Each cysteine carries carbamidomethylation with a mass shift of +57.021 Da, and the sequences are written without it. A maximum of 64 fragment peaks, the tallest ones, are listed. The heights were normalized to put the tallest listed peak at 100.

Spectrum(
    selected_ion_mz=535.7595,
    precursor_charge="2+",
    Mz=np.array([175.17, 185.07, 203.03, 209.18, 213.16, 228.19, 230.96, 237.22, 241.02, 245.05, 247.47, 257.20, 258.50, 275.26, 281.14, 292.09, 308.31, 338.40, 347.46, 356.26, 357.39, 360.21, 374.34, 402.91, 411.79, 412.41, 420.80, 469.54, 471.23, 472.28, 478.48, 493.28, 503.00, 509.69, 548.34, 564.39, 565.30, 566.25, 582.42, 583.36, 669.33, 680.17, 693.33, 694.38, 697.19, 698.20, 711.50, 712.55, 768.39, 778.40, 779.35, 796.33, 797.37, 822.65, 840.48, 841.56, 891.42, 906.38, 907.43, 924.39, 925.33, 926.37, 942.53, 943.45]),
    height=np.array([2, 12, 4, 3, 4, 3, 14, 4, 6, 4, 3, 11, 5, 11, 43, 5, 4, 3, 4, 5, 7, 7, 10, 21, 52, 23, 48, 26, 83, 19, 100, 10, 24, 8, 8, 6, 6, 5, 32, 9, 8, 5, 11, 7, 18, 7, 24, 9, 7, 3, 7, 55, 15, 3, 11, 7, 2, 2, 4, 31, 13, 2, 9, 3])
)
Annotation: a2 = 203.03 | b2-H2O = 213.16 | b2 = 230.96 | y2-H2O = 257.20 | y2 = 275.26 | b3 = 360.21 | y3 = 374.34 | y7-H2O^2 = 411.79 | y7^2 = 420.80 | b4-H2O = 471.23 | b4-H2O+i = 472.28 | y8^2 = 478.48 | y5-H2O = 564.39 | y5-NH3 = 565.30 | y5 = 582.42 | y5+i = 583.36 | y6-H2O = 693.33 | b6 = 697.19 | b6+i = 698.20 | y6 = 711.50 | y6+i = 712.55 | b7-H2O = 778.40 | b7 = 796.33 | b7+i = 797.37 | y7 = 840.48 | y7+i = 841.56 | b8-H2O = 906.38 | b8-NH3 = 907.43 | b8 = 924.39 | b8+i = 925.33
Possible identities: {"DDEEAHVKK": "99%"}
Mods: none | Molecular formula: C44H71N13O18 | Calculated mass: 1069.5040 Da | Explained intensity: 68% | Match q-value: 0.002 | From protein: Replication initiation factor RepA (repA, Q84BM6) | Protein positions: 183-191 | Species: Bacillus subtilis | Measured neutral mass: 1069.504 Da | Cleavage: one end was not made by the enzyme | Stretches of unproven order: A5-H6

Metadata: Sample source (organism): Bacillus subtilis subsp. subtilis str. 168. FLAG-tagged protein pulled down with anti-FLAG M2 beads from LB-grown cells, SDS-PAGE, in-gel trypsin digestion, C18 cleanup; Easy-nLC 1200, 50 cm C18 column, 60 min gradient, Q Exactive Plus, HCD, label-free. The proteins were cleaved with trypsin. For these measurements the instrument was Q Exactive Plus. Low-resolution MS/MS; allow 0.5 m/z on fragment masses.